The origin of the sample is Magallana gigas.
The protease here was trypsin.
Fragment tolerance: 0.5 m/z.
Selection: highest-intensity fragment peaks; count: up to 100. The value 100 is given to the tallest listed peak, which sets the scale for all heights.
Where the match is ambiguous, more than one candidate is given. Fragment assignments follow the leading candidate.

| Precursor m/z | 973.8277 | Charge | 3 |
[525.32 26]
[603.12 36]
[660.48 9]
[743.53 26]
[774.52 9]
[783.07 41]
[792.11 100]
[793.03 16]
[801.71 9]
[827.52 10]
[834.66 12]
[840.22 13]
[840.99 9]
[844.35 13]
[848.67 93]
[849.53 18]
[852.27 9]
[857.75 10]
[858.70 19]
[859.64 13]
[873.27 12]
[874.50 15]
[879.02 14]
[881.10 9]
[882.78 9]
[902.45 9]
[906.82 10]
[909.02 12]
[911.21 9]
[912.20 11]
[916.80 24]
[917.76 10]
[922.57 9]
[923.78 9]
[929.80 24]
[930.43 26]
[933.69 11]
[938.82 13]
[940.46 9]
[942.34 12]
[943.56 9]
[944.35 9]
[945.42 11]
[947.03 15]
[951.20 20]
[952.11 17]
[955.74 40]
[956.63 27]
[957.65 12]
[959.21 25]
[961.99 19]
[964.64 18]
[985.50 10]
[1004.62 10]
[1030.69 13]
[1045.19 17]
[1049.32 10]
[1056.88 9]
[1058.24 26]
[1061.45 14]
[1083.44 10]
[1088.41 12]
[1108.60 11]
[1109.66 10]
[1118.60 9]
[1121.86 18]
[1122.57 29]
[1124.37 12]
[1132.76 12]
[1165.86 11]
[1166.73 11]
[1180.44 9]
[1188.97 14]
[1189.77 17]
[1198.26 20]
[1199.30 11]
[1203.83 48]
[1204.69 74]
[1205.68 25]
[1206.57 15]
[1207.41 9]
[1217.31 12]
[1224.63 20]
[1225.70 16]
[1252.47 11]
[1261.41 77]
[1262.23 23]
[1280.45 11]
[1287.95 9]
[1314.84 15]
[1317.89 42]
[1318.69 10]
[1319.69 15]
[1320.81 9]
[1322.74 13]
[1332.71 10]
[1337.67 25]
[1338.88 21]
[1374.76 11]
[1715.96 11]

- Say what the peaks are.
  * 525.32 = y5
* 743.53 = y13^2
* 792.11 = y14^2 +P
* 848.67 = y15^2 +I
* 1058.24 = y18^2 +QQY
* 1203.83 = y20^2 +YQ
* 1261.41 = y21^2 +D
* 1317.89 = y22^2 +L
* 1061.45 = b9
* 1224.63 = b10 +Y
* 1337.67 = b11 +I
* 1198.26 = b20^2
* 783.07 = y14-H2O^2
* 1319.69 = b11-H2O
* 1225.70 = b10 13C
* 1320.81 = b11-H2O 13C

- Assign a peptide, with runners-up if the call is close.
  ATLLDYQQQYIPHGYM[Oxidation]ELTIPPSPK [very strong, 98%]

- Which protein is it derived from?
  Kynurenine 3-monooxygenase (KMO, A0A8W8HU96), residues 177 to 201; it is shared, with other genes numbering 2.